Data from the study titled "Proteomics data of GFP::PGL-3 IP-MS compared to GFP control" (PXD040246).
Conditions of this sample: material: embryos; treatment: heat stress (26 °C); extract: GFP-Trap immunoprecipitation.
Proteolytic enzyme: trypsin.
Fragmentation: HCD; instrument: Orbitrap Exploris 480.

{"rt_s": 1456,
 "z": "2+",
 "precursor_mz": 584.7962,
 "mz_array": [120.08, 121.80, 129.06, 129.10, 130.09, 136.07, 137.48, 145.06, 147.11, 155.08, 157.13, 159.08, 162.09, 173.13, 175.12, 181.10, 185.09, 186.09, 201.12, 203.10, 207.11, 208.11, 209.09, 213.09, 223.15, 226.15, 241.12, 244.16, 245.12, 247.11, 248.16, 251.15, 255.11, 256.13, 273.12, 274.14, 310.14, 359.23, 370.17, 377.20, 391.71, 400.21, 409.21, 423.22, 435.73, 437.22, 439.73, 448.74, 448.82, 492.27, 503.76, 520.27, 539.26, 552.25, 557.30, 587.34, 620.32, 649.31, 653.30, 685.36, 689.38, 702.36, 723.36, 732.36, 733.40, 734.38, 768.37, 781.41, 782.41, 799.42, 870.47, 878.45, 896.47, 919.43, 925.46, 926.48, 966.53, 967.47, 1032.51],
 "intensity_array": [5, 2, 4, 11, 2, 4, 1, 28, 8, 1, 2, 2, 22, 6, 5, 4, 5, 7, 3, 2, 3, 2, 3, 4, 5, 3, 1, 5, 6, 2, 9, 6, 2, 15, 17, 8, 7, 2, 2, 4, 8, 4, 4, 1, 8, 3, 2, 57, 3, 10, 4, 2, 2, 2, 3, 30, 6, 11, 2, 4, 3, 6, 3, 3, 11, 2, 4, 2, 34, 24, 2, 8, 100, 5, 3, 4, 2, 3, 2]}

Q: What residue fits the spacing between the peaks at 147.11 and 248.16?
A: The spacing comes out at 101.05. That corresponds to threonine (T), residue mass 101.05.

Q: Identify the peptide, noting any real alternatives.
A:
- SGQPPDPLETK - very strong

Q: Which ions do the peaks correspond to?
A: 147.11 is y1, 248.16 is y2, 377.20 is y3, 587.34 is y5, 702.36 is y6, 799.42 is y7, 400.21 is y7++, 896.47 is y8, 448.74 is y8++, 145.06 is b2, 273.12 is b3, 370.17 is b4, 129.10 is y1-H2O, 130.09 is y1-NH3, 781.41 is y7-H2O, 878.45 is y8-H2O, 439.73 is y8-H2O++, 503.76 is y9-H2O++, 255.11 is b3-H2O, 245.12 is a3, 185.09 is int PD-CO, 186.09 is int GQ, 213.09 is int PD, 310.14 is int PPD, 423.22 is int PDPL, 520.27 is int PPDPL, 649.31 is int PPDPLE

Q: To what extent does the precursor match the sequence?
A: Using the theoretical m/z of 584.7959, one obtains an error of +0.6 ppm.

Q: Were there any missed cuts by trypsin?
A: None were missed.